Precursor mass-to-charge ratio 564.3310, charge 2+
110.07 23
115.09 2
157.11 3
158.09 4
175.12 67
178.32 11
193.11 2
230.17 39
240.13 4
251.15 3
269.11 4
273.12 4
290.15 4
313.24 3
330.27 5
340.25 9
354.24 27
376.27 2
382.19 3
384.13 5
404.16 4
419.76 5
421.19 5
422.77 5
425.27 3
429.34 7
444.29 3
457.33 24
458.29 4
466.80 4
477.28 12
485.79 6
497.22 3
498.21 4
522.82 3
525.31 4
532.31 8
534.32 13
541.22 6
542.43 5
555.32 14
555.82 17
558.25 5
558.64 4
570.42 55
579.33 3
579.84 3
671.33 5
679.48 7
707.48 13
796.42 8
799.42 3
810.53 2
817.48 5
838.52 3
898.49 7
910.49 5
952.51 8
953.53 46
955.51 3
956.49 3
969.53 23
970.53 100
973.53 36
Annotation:
Imm-H	110.07
y1-18	157.11
y1-17	158.09
y1	175.12
tag ion	230.17
int. LH	251.15
int. HM	269.11
y2-17	273.12
y2	290.15
a1	330.27
b4^2	354.24
int. LHM	382.19
int. HMD	384.13
y3-17	404.16
b5^2	419.76
y3	421.19
a2	429.34
b2	457.33
b6^2	477.28
int. LHMD	497.22
y4-17	541.22
a3	542.43
precursor-18^2	555.32
precursor-17^2	555.82
y4	558.25
b3	570.42
y5	671.33
a4	679.48
b4	707.48
a5	810.53
b5	838.52
Possible peptides: {"K[+229.1629]VLHMDR": "30%", "[+229.1629]-KVLHMDR": "25%", "anything else": "45%"}
The site of the modification is ambiguous.
Measured neutral mass: 1126.647 Da

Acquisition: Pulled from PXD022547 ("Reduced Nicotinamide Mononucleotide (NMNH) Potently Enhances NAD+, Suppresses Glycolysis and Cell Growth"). The sample is from Homo sapiens. The proteins were cleaved with trypsin. Spectra from Orbitrap Fusion Lumos, fragmentation method HCD.